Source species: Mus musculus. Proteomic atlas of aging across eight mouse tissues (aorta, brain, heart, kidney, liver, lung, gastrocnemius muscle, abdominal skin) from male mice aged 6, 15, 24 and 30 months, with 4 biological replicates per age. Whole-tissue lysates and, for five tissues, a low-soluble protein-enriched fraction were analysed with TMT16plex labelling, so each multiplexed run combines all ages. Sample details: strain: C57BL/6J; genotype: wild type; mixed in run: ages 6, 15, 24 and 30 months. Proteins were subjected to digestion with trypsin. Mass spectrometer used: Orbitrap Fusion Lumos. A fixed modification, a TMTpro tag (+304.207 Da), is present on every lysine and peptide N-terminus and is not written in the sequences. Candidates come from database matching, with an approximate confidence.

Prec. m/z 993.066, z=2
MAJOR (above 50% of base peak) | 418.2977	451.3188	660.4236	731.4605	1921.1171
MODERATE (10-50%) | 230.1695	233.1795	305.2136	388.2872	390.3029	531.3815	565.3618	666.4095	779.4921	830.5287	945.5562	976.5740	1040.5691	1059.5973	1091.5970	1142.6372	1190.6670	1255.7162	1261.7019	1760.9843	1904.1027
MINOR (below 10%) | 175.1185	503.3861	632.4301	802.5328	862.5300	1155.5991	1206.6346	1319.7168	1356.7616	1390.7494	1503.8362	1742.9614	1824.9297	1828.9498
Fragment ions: whole tag at 305.2136; a1 at 390.3029; b1 at 418.2977; y1 at 451.3188; a2 at 503.3861; b2 at 531.3815; y2 at 565.3618; a3 at 632.4301; b3 at 660.4236; y3 at 666.4095; b4 at 731.4605; y4 at 779.4921; a5 at 802.5328; b5 at 830.5287; y5-CH4SO at 862.5300; b6 at 945.5562; y6-CH4SO at 976.5740; y6 at 1040.5691; b7 at 1059.5973; y7-CH4SO at 1091.5970; b8-CH4SO at 1142.6372; y7 at 1155.5991; y8-CH4SO at 1190.6670; b8 at 1206.6346; b9-CH4SO at 1255.7162; y9-CH4SO at 1261.7019; b9 at 1319.7168; b10-CH4SO at 1356.7616; y10-CH4SO at 1390.7494; y11-CH4SO at 1503.8362
Best match: LIEAVDNM[Oxidation]LTNK 99%
Calculated mass: 1984.1160 Da | Intensity explained: 80% | Bond coverage: 11 of 11 | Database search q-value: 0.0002 | Species: Mus musculus | Observed mass: 1984.117 Da